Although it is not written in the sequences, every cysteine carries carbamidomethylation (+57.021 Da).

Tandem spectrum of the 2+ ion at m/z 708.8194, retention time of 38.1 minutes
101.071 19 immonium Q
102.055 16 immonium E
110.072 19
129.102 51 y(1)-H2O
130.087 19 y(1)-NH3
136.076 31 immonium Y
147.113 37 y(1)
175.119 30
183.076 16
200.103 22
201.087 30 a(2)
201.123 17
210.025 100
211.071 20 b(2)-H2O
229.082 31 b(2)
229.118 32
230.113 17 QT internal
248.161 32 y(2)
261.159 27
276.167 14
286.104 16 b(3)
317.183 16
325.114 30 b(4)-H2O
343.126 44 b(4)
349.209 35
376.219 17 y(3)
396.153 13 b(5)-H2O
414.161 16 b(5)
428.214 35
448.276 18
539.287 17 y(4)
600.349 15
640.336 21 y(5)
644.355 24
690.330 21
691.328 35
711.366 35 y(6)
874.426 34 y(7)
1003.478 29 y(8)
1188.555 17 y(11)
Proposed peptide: [+42.0106]-ADGGAEYATYQTK, 85% or other, 15%
Modified residues: acetylation on the N-terminus
Calculated monoisotopic mass: 1415.6205 Da
Bonds covered: 11 of 12
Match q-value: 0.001
Residues the ladder does not order: A1-D2

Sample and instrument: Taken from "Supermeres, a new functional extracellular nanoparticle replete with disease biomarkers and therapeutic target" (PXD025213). Sample from Homo sapiens. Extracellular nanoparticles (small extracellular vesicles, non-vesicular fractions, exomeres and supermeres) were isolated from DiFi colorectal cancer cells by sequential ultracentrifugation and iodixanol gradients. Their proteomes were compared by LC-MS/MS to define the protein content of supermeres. The sample was digested using trypsin. The spectra come from Q Exactive Plus, and fragmentation was by HCD.